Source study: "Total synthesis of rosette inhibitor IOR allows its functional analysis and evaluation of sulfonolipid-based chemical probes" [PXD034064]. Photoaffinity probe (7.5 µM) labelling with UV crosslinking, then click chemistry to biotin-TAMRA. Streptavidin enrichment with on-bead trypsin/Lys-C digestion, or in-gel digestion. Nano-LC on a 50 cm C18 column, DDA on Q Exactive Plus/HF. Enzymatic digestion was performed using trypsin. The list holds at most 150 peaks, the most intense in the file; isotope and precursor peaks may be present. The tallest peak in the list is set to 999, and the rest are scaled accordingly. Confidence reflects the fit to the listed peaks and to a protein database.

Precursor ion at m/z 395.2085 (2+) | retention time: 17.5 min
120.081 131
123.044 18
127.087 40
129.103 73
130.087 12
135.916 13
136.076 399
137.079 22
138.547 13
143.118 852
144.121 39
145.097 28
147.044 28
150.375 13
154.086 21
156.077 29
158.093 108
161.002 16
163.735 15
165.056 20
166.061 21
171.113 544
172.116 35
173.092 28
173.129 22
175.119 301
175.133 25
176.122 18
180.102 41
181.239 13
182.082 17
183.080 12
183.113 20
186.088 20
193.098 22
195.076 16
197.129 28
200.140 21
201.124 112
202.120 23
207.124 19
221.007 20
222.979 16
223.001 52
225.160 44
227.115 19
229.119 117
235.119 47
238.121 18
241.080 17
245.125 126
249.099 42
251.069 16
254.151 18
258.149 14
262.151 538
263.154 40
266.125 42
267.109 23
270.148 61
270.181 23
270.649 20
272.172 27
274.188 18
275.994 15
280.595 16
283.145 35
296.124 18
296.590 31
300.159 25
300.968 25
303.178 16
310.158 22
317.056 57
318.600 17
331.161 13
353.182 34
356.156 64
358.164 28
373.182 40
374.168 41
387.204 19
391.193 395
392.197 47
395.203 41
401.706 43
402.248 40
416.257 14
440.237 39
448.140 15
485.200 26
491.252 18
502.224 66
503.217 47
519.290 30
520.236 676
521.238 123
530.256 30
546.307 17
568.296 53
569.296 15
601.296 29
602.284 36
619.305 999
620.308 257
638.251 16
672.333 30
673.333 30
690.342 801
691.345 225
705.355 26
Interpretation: VAVEESR
Match probability: 0.99
PTMs: none; Formula: C32H56N10O13; Theoretical neutral mass: 788.4028 Da; Bond coverage: 6 of 6; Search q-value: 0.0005; Neutral mass: 788.402 Da; Order not shown by the fragments: none
Fragment annotation: y5+ = 619.305, a2+ = 143.118, y6+ = 690.342, y4+ = 520.236, b2+ = 171.113, y2+ = 262.151, y3+ = 391.193, y1+ = 175.119, y5+ isotope = 620.308, y6+ isotope = 691.345, y2-NH3+ = 245.125, y4+ isotope = 521.238, internal VE = 229.119, internal VE-CO = 201.124, y1-NH3+ = 158.093, y4-H2O+ = 502.224, y3+ isotope = 392.197, y3-NH3+ = 374.168, y3-H2O+ = 373.182, y2+ isotope = 263.154, a2+ isotope = 144.121, y5-NH3+ = 602.284, b2+ isotope = 172.116, y6-H2O+ = 672.333, y5-H2O+ = 601.296, internal VEE = 358.164, b3+ = 270.181, y5++ = 310.158, y1+ isotope = 176.122